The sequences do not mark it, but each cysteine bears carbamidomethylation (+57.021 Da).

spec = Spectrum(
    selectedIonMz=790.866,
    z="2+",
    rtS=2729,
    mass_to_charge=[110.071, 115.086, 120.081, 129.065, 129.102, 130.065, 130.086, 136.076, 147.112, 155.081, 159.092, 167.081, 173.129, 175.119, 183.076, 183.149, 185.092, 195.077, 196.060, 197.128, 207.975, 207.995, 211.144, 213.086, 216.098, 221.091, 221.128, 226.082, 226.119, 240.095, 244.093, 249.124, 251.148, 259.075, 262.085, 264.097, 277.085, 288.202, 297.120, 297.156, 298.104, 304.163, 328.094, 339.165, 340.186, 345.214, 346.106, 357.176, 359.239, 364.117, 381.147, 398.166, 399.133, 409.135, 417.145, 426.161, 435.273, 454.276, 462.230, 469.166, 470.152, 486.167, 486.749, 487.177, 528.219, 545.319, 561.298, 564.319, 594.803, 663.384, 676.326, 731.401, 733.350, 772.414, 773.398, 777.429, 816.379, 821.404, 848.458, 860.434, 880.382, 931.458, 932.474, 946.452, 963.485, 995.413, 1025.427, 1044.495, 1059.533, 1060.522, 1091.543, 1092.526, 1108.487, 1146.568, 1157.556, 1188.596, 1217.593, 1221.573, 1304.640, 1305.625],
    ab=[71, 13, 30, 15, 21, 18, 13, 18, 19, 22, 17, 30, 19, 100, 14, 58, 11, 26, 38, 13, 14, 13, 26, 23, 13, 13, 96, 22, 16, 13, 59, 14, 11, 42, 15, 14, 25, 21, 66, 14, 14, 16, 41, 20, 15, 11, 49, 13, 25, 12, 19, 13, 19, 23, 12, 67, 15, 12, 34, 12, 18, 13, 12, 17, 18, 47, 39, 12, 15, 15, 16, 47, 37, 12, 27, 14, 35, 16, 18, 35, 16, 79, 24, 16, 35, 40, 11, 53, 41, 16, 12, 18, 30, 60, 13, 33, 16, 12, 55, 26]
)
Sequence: EM[Oxidation]SASQAEWWALR
P(correct): 99%
Modified residues: oxidation on M2
Explained intensity: 24%
Cleavages seen: 10 of 12
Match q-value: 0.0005
Measured neutral mass: 1579.717 Da
Fragment ions: immonium W at 159.092 | y(1) at 175.119 | b(2)-CH4SO at 213.086 | b(2)-H2O at 259.075 | b(2) at 277.085 | y(2) at 288.202 | b(3)-H2O at 346.106 | y(3) at 359.239 | b(3) at 364.117 | b(4)-H2O at 417.145 | y(4) at 545.319 | y(5) at 731.401 | y(6) at 860.434 | y(8) at 1059.533 | y(9) at 1146.568 | y(10) at 1217.593 | y(11) at 1304.640

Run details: The proteins had been digested by trypsin. Peptides were fragmented with HCD and the spectra were recorded on Q Exactive.